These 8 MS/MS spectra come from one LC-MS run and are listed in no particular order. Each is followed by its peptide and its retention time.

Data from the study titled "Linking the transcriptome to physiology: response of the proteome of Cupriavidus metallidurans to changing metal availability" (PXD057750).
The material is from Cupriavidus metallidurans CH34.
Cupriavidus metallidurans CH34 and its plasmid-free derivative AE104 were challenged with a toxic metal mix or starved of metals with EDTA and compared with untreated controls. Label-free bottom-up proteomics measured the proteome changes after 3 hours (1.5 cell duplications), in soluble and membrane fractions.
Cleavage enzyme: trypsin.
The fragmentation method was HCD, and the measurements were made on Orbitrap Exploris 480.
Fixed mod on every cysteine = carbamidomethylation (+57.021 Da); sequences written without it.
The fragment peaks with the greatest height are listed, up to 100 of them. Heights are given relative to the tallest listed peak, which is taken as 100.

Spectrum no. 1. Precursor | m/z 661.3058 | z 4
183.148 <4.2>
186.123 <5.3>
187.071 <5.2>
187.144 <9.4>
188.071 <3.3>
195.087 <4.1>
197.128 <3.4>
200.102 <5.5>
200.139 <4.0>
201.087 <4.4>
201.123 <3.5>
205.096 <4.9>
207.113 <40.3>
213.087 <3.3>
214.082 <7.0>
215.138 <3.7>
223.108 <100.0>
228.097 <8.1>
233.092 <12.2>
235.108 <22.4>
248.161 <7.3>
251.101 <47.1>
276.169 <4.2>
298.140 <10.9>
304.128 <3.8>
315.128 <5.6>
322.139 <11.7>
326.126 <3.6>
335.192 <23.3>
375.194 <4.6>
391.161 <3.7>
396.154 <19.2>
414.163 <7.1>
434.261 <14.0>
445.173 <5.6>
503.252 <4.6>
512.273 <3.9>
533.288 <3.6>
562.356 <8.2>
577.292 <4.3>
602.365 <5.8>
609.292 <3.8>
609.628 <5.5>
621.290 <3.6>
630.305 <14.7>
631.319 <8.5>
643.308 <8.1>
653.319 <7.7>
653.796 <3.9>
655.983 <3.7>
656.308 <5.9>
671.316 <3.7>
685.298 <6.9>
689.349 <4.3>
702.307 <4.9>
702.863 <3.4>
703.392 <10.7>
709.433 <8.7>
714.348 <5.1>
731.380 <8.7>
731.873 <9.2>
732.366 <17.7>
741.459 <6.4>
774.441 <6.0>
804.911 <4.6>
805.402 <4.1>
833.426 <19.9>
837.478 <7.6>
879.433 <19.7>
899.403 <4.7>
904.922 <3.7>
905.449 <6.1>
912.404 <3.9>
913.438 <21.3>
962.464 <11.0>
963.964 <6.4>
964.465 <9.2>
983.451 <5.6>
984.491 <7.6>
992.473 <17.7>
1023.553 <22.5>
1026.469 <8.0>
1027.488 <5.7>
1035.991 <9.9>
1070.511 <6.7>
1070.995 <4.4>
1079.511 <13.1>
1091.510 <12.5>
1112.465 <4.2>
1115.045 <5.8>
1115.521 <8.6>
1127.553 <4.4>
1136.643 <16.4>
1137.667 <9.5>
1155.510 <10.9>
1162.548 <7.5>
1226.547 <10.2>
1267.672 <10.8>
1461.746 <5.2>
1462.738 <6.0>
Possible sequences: {"YSYASSGTCGFGHMLGEQFKVSTK": "confident, 99%"}
Explained peaks: 223.11 is a2, 251.10 is b2, 207.11 is int YA-CO, 335.19 is y3, 1023.55 is y9, 235.11 is int YA, 913.44 is y16++, 833.43 is y15++, 396.15 is b3-H2O, 992.47 is y18++, 1136.64 is y10, 434.26 is y4, 1079.51 is y20++, 233.09 is b2-H2O, 322.14 is int SYA, 1267.67 is y11, 1035.99 is y19++, 964.47 is y17++ iso1, 709.43 is y6, 731.38 is y13++, 562.36 is y5, 837.48 is y7, 248.16 is y2, 414.16 is b3, 1070.51 is y20-H2O++, 963.96 is y17++, 1462.74 is y13 iso1, 1115.05 is y21++, 1027.49 is y19-NH3++, 315.13 is int GEQ, 983.45 is y18-H2O++, 609.63 is y16+++ iso1, 187.07 is int GE, 1461.75 is y13, 205.10 is int GF, 804.91 is y14++, 1071.00 is y20-NH3++, 276.17 is int FK, 195.09 is int GH, 512.27 is y9++, 304.13 is int SYA-H2O, 609.29 is y16+++, 904.92 is y16-NH3++, 326.13 is int GHM, 702.86 is y12++
Retention time: 87.4 min

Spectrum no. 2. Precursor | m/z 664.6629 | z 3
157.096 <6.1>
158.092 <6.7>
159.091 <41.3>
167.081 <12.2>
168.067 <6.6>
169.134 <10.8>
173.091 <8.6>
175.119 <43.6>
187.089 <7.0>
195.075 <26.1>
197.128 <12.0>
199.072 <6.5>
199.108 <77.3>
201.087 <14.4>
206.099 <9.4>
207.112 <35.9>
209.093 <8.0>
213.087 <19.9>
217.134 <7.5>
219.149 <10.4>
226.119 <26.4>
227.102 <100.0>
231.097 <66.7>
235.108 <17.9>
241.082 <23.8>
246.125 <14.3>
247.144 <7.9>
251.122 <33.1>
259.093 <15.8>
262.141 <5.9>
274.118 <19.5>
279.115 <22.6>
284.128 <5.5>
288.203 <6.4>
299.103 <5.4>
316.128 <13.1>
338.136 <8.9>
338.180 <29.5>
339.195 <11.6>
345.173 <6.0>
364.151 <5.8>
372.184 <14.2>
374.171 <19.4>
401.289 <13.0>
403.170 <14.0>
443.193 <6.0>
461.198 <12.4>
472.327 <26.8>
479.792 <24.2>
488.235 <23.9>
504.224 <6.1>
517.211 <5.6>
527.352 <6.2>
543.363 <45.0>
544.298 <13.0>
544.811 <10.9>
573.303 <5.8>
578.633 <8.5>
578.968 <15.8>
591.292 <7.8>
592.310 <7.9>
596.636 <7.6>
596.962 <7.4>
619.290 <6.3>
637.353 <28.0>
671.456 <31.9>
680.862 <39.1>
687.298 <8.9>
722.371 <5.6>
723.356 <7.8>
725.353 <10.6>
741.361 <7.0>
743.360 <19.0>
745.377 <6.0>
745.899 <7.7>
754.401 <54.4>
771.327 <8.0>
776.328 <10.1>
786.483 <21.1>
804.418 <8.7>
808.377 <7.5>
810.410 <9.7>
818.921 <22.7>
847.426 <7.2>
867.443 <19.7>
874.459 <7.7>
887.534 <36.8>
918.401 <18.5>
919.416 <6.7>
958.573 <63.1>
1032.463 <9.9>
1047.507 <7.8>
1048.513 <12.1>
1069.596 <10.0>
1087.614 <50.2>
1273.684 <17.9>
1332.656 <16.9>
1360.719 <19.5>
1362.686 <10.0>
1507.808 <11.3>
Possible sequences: {"EEPEFSWEATDKAAILR": "confident, 99%"}
Explained peaks: 227.10 is int EP, 199.11 is int EP-CO, 231.10 is a2, 958.57 is y9, 754.40 is y13++, 1087.61 is y10, 543.36 is y5, 175.12 is y1, 159.09 is imm W, 680.86 is y12++, 887.53 is y8, 207.11 is int FS-CO, 671.46 is y6, 637.35 is y11++, 472.33 is y4, 479.79 is y9++, 241.08 is b2-H2O, 818.92 is y14++, 786.48 is y7, 867.44 is y15++, 1360.72 is y12, 274.12 is int SW, 374.17 is int PEF, 235.11 is int FS, 1273.68 is y11, 259.09 is b2, 578.97 is y15+++ iso1, 201.09 is int EA, 246.13 is int SW-CO, 316.13 is int WE, 401.29 is y3, 1507.81 is y13, 776.33 is int PEFSWE, 1069.60 is y10-H2O, 810.41 is y14-NH3++, 338.14 is b3-H2O, 173.09 is int AT, 578.63 is y15+++, 209.09 is int EP-H2O, 745.90 is y13-NH3++, 158.09 is y1-NH3, 288.20 is y2, 364.15 is int EFS
Retention time: 94.3 min

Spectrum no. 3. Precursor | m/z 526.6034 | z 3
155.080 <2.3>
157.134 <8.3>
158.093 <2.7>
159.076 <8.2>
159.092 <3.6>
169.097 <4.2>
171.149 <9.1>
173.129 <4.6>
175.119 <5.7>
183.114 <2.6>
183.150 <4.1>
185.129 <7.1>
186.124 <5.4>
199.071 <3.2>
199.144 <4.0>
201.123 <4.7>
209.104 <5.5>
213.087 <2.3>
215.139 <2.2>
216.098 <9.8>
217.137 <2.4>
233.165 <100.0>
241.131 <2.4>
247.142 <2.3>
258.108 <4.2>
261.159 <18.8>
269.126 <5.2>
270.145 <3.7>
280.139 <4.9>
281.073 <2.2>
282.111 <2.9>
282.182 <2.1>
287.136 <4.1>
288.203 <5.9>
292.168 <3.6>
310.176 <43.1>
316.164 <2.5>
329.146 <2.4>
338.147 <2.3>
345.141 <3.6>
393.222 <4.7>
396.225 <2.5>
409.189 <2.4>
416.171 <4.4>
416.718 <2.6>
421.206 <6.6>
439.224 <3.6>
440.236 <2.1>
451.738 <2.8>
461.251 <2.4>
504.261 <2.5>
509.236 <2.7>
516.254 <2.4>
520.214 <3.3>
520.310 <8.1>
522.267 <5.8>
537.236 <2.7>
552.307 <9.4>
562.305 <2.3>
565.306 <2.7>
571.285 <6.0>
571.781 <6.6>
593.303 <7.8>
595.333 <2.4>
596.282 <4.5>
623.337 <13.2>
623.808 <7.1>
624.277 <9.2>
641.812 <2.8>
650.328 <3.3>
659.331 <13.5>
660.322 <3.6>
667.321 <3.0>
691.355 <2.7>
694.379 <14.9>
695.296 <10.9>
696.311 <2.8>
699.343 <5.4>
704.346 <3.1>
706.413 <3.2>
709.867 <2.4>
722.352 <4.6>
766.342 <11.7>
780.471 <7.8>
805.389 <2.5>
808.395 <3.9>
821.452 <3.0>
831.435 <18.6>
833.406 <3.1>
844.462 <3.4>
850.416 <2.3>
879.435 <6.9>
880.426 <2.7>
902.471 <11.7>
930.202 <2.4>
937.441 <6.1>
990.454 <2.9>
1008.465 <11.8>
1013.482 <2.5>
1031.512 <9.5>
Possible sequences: {"FIASQEAHAALEYK": "confident, 99%"}
Explained peaks: 233.17 is a2, 310.18 is y2, 261.16 is b2, 831.44 is y7, 694.38 is y6, 659.33 is y12++, 623.34 is y5, 902.47 is y8, 216.10 is int SQ, 1031.51 is y9, 552.31 is y4, 157.13 is int IA-CO, 159.08 is int AS, 623.81 is y11++, 185.13 is int IA, 571.78 is y10-NH3++, 421.21 is y3-H2O, 937.44 is b9-H2O, 571.29 is y10-H2O++, 209.10 is int AH, 269.13 is int ASQ-H2O, 280.14 is int AHA, 393.22 is int HAAL, 258.11 is int QE, 287.14 is int ASQ, 439.22 is y3, 345.14 is int SQE, 292.17 is y2-H2O, 650.33 is y12-H2O++, 451.74 is y8++, 329.15 is int QEA, 516.25 is y9++, 338.15 is int EAH
Retention time: 59.9 min

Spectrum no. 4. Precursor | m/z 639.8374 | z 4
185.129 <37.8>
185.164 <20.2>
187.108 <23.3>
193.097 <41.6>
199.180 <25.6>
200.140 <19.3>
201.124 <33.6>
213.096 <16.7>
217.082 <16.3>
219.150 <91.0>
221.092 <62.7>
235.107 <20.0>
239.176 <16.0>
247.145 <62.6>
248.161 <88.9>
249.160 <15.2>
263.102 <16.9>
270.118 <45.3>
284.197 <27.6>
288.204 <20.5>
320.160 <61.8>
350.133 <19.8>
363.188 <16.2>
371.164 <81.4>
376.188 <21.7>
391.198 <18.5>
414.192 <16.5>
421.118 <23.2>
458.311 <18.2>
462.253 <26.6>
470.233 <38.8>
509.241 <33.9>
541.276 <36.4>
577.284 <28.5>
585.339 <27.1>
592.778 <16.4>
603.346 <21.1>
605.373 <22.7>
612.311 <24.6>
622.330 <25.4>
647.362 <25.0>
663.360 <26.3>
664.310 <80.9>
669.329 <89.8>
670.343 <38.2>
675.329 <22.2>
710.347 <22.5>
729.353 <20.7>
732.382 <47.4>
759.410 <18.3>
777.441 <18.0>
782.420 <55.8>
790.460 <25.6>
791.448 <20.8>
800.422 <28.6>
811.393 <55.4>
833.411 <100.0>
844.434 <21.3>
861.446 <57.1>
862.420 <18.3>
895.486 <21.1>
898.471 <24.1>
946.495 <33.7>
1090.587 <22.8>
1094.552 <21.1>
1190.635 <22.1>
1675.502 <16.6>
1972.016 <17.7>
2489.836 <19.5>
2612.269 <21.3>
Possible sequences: {"FVFDLLGQDADKLVALFSDVDTK": "confident, 99%"}
Explained peaks: 219.15 is a2, 248.16 is y2, 664.31 is y6, 247.15 is b2, 811.39 is y7, 509.24 is b4, 577.28 is y5, 284.20 is int LLG, 462.25 is y4, 622.33 is b5, 675.33 is b12++, 1190.64 is y11-NH3, 376.19 is int FDL, 1094.55 is y10, 350.13 is int FSD, 363.19 is y3
Retention time: 173.3 min

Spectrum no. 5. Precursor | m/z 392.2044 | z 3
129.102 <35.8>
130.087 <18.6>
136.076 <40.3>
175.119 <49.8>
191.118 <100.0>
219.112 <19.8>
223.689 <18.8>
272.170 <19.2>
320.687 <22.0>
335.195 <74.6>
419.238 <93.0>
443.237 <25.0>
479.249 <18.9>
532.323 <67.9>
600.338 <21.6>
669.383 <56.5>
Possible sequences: {"AFASEHIFPR": "confident, 99%"}
Explained peaks: 191.12 is a2, 419.24 is y3, 335.20 is y5++, 532.32 is y4, 669.38 is y5, 175.12 is y1, 443.24 is y7++, 219.11 is b2, 272.17 is y2
Retention time: 57.5 min

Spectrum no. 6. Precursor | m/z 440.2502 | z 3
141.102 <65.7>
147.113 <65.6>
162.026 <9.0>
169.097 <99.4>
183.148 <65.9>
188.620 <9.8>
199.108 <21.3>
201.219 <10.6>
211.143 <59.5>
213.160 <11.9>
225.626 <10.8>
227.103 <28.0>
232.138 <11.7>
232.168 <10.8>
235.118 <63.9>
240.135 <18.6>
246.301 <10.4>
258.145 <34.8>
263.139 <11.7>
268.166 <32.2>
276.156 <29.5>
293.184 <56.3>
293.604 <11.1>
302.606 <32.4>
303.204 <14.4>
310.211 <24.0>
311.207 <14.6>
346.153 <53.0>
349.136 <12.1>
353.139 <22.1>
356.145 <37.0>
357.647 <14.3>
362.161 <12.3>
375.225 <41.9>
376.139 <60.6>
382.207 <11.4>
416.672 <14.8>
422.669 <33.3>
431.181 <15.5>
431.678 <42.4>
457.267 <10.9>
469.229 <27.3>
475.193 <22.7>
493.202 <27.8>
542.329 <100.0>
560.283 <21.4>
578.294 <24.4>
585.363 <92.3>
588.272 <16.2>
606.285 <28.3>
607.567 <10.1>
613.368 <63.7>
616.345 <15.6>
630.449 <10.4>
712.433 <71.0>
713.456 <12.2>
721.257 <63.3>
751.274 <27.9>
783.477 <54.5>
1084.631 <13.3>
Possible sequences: {"HPEELKPLVEK": "confident, 99%"}
Explained peaks: 585.36 is y5, 147.11 is y1, 235.12 is b2, 293.18 is y5++, 346.15 is b3-H2O, 375.23 is y3, 356.15 is int PEE, 258.15 is y2-H2O, 276.16 is y2, 606.29 is b5, 493.20 is b4, 469.23 is int PEEL, 578.29 is a5, 310.21 is int PLV, 475.19 is b4-H2O, 588.27 is b5-H2O, 1084.63 is y9, 713.46 is y6
Retention time: 31.6 min

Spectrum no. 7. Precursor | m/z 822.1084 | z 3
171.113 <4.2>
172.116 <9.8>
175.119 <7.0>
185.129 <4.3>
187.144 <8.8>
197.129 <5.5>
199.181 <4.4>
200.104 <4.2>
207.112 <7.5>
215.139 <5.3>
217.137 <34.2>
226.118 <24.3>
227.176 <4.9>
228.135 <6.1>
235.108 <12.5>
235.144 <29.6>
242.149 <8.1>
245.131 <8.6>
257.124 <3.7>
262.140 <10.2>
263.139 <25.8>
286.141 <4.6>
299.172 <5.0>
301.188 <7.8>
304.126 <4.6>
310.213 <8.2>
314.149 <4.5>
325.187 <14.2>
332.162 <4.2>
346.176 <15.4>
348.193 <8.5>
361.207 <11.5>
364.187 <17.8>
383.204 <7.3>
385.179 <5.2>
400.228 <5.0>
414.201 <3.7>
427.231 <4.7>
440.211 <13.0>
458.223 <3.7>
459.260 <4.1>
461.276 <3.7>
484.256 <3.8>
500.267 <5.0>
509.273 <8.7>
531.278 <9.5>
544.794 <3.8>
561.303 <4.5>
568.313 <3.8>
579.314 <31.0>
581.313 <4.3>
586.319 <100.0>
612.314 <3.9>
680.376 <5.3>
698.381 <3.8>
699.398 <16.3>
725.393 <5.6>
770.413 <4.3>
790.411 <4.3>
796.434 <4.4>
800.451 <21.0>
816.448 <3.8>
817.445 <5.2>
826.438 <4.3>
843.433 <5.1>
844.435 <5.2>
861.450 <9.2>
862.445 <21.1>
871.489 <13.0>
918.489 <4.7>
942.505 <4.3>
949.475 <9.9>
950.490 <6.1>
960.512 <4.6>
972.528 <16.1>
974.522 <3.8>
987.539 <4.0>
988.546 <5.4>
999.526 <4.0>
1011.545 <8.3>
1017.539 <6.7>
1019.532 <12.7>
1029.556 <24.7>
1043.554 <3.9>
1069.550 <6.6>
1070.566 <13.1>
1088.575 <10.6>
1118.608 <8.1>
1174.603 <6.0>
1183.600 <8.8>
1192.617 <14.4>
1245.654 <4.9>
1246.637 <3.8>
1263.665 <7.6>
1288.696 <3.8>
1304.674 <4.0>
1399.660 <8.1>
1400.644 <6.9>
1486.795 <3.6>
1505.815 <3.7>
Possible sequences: {"VYTIGGAQAVGALAYGTATLPQVDK": "confident, 99%"}
Explained peaks: 586.32 is y5, 235.14 is a2, 263.14 is b2, 1029.56 is y10, 226.12 is int PQ, 800.45 is y7, 364.19 is b3, 699.40 is y6, 972.53 is y9, 346.18 is b3-H2O, 1192.62 is y11, 325.19 is int PQV, 1070.57 is b12-H2O, 440.21 is int PQVD, 871.49 is y8, 361.21 is y3, 1088.58 is b12, 262.14 is y2, 861.45 is b9, 187.14 is int TI-CO, 245.13 is b2-H2O, 1011.55 is y10-H2O, 242.15 is int GAL, 1263.67 is y12, 1017.54 is b11, 228.14 is int QV, 1174.60 is y11-H2O, 197.13 is int TI-H2O, 215.14 is int TI, 844.44 is b9-H2O iso1, 843.43 is b9-H2O, 299.17 is int QAV, 1245.65 is y12-H2O, 960.51 is b10, 314.15 is int GGAQ, 790.41 is b8, 942.51 is b10-H2O, 185.13 is int AL, 171.11 is int IG, 200.10 is int AQ, 459.26 is b4-H2O, 999.53 is b11-H2O, 568.31 is y5-H2O, 1246.64 is y12-NH3, 257.12 is int GAQ, 1486.80 is y15-H2O
Probable second peptide in the scan: YAILLGELAGVGANPGK, charge 2, m/z 821.96; its peaks: 235.11 is b2, 301.19 is y3, 348.19 is b3, 461.28 is b4, 770.41 is y9
Retention time: 121.2 min

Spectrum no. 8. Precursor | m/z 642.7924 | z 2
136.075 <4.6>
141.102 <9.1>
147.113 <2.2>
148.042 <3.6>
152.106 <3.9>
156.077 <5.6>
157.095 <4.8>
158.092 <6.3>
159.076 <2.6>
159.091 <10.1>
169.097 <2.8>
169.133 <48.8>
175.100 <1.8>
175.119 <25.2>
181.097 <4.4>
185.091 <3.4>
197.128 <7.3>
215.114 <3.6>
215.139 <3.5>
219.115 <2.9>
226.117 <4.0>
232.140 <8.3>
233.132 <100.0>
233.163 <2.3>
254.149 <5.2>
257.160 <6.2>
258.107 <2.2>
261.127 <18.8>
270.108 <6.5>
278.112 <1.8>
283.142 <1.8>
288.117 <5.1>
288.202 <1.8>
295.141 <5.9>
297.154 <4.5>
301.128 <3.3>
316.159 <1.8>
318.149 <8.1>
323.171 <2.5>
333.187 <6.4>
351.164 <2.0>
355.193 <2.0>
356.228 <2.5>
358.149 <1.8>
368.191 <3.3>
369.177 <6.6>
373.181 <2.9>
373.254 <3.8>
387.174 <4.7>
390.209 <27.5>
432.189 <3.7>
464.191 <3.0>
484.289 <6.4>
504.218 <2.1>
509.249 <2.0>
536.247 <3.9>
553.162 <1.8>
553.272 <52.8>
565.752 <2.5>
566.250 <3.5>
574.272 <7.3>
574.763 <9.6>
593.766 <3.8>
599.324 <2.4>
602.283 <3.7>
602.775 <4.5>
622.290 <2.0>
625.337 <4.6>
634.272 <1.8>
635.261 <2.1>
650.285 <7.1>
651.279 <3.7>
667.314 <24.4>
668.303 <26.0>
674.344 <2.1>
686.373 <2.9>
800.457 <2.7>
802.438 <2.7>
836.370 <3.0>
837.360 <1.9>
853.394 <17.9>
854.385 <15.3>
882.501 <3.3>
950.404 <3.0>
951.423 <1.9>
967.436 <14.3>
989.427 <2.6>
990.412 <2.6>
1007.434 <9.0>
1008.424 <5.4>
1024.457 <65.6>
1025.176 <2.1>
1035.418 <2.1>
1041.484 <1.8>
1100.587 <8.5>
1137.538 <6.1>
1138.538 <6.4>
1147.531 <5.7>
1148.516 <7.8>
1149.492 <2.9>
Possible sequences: {"M[Oxidation]IGNWNYGTGR": "confident, 99%"}
Explained peaks: 233.13 is a2, 1024.46 is y9, 553.27 is y5, 390.21 is y4, 175.12 is y1, 667.31 is y6, 261.13 is b2, 853.39 is y7, 967.44 is y8, 159.09 is imm W, 1007.43 is y9-NH3, 232.14 is y2, 318.15 is b3, 197.13 is b2-CH4SO, 650.29 is y6-NH3, 1138.54 is y10 iso1, 333.19 is y3, 158.09 is y1-NH3, 1137.54 is y10, 254.15 is b3-CH4SO, 136.08 is imm Y, 536.25 is y5-NH3, 432.19 is b4, 215.11 is y2-NH3, 368.19 is b4-CH4SO, 301.13 is int NW, 836.37 is y7-NH3, 950.40 is y8-NH3, 464.19 is int WNY, 373.18 is y4-NH3, 159.08 is int GT, 504.22 is y9-NH3++, 278.11 is int NY, 316.16 is y3-NH3, 358.15 is int GNW
Retention time: 52.0 min